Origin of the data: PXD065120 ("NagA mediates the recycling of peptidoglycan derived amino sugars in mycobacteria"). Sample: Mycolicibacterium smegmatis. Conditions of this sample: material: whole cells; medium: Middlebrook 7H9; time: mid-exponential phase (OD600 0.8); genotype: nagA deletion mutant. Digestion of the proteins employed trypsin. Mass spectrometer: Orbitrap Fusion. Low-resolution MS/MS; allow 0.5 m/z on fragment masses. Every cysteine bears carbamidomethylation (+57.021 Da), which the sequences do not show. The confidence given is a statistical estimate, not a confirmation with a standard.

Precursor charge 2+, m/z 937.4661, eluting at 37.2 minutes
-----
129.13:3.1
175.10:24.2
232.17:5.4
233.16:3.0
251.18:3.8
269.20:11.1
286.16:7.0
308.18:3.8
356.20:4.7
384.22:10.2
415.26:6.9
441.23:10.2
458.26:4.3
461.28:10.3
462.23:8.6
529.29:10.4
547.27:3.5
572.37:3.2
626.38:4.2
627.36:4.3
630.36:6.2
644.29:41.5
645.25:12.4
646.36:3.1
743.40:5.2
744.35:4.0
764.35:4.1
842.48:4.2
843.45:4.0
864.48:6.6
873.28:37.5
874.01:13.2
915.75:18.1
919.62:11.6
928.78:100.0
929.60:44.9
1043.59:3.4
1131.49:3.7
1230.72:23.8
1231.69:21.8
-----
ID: EREGGDSTVTVLTAGPER
Assignment confidence: 0.99
Calculated mass: 1872.9177 Da; Precursor error: -0.0 ppm; Backbone bonds with an ion: 9 of 17; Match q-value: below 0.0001; Organism: Mycolicibacterium smegmatis
Interpreted peaks:
-----
129.13:3.1 = unknown
175.10:24.2 = y1
232.17:5.4 = unknown
233.16:3.0 = unknown
251.18:3.8 = unknown
269.20:11.1 = b2-NH3
286.16:7.0 = unknown
308.18:3.8 = unknown
356.20:4.7 = unknown
384.22:10.2 = y3-NH3
415.26:6.9 = b3
441.23:10.2 = y4-NH3
458.26:4.3 = y4
461.28:10.3 = unknown
462.23:8.6 = unknown
529.29:10.4 = b5 or y5
547.27:3.5 = unknown
572.37:3.2 = y11^2+
626.38:4.2 = b6-H2O
627.36:4.3 = b6-NH3
630.36:6.2 = y6
644.29:41.5 = b6
645.25:12.4 = b6 13C
646.36:3.1 = unknown
743.40:5.2 = y7
744.35:4.0 = unknown
764.35:4.1 = unknown
842.48:4.2 = y8
843.45:4.0 = unknown
864.48:6.6 = unknown
873.28:37.5 = y17^2+
874.01:13.2 = unknown
915.75:18.1 = unknown
919.62:11.6 = unknown
928.78:100.0 = prec-H2O^2+
929.60:44.9 = unknown
1043.59:3.4 = unknown
1131.49:3.7 = b11
1230.72:23.8 = y12
1231.69:21.8 = y12 13C
-----